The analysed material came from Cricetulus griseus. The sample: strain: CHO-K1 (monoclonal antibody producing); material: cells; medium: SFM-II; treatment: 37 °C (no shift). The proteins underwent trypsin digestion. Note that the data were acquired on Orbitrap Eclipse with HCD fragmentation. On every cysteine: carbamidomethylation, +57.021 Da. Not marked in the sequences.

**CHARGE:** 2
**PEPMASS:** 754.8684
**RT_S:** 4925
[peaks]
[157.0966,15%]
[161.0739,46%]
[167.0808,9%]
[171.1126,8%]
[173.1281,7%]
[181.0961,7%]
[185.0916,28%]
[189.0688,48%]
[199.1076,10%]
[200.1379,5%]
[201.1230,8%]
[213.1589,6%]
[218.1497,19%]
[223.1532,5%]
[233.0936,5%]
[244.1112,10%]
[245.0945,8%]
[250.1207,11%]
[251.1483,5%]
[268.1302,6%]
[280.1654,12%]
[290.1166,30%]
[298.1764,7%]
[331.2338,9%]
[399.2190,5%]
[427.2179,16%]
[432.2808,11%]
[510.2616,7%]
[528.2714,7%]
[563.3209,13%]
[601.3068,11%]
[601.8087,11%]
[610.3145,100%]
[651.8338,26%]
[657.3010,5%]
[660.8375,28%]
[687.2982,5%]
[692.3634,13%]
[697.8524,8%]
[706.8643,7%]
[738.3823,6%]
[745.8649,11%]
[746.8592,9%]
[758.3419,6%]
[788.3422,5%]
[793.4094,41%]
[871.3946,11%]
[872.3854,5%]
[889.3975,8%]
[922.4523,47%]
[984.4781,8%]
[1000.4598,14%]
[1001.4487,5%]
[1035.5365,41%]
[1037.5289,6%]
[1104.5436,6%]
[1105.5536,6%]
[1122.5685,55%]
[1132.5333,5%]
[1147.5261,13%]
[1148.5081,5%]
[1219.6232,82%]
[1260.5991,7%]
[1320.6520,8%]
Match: GMTPSLETEMTLAK, 0.99
PTMs: none | Formula: C63H109N15O23S2 | Calculated monoisotopic mass: 1507.7262 Da | Precursor mass error: -2.6 ppm | Order taken from the database: G1-M2, A13-K14
Explained peaks: 157.0966 internal PS-CO; 161.0739 a2; 167.0808 internal PS-H2O; 171.1126 internal TP-CO; 181.0961 internal TP-H2O; 185.0916 internal PS; 189.0688 b2; 199.1076 internal TP; 200.1379 y2-H2O; 201.1230 y2-NH3; 218.1497 y2; 233.0936 internal MT; 280.1654 internal PSL-H2O; 290.1166 b3; 298.1764 internal PSL; 331.2338 y3; 427.2179 internal PSLE; 432.2808 y4; 563.3209 y5; 601.3068 y11-H2O(2+); 601.8087 y11-H2O(2+) M+1; 610.3145 y11(2+); 651.8338 y12-H2O(2+); 660.8375 y12(2+); 692.3634 y6; 745.8649 parent-H2O(2+); 793.4094 y7; 922.4523 y8; 1035.5365 y9; 1122.5685 y10; 1219.6232 y11